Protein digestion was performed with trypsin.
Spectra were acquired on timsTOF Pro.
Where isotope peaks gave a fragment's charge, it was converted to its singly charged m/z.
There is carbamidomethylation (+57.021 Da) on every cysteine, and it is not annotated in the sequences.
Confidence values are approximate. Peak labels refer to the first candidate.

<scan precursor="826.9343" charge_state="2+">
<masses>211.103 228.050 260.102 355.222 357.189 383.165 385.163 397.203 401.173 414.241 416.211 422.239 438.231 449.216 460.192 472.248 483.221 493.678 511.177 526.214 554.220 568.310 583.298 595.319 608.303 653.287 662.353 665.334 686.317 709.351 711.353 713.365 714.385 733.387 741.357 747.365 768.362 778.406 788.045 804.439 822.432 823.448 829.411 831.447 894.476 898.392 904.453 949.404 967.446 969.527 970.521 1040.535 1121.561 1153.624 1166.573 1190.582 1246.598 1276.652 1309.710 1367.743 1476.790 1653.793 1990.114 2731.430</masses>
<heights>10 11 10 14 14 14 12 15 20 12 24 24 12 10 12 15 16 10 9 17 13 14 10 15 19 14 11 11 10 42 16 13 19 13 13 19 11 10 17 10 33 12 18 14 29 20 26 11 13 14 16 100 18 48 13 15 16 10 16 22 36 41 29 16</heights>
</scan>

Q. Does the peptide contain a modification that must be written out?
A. No, there is none to report.

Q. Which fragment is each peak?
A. 422.239: y3 +FQK | 608.303: y5 +DA | 709.351: y6 +T | 822.432: y7 +I | 1040.535: y9 +FA | 1153.624: y10 +L | 1309.710: y12 +GV | 401.173: b5 | 438.231: y8-H2O 2+ | 568.310: y10-H2O 2+ | 1476.790: y14-H2O | 383.165: b5-H2O | 483.221: b6-NH3 | 595.319: b7-H2O

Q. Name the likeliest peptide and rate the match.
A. SAQGGVLFAITDAFQK, probability 99%

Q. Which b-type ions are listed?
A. b5.

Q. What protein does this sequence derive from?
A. Collagen alpha-1(XV) chain (Col15a1, O35206), residues 101 to 116.

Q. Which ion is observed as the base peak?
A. m/z 1040.535 is y9: the last 9 residues (FAITDAFQK), charge 1+.